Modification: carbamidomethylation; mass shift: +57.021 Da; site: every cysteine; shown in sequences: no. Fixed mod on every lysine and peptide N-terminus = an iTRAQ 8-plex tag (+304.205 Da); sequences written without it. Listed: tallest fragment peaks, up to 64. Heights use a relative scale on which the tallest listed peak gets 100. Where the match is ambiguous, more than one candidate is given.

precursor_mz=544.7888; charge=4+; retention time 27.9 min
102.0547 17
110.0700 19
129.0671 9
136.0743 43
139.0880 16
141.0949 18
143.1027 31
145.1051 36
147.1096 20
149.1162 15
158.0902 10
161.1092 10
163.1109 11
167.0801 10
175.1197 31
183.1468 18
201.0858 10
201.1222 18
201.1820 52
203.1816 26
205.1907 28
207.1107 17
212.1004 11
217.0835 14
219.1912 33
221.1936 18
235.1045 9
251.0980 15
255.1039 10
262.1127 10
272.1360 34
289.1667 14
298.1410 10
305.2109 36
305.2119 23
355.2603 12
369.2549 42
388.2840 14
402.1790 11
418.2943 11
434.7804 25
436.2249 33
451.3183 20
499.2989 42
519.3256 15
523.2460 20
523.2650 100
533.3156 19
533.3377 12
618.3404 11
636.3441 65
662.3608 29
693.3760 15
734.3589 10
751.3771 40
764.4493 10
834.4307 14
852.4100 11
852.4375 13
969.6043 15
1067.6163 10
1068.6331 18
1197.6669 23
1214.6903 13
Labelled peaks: 451.3183 y1, 499.2989 y6++, 1068.6331 y7, 1197.6669 y8, 751.3771 b4, 734.3589 b4-NH3, 102.0547 E immonium, 305.2119 cleaved tag
Leading candidate: TACNVEEAFINTAK
How sure: about even, 60%
Precursor neutral mass: 2175.126 Da

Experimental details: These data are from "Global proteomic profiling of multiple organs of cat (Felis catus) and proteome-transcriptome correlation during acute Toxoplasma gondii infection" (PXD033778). The analysed material came from Felis catus. Recorded for this sample: time: 7 days post-infection. Digestion protease: trypsin. Source instrument: TripleTOF 5600.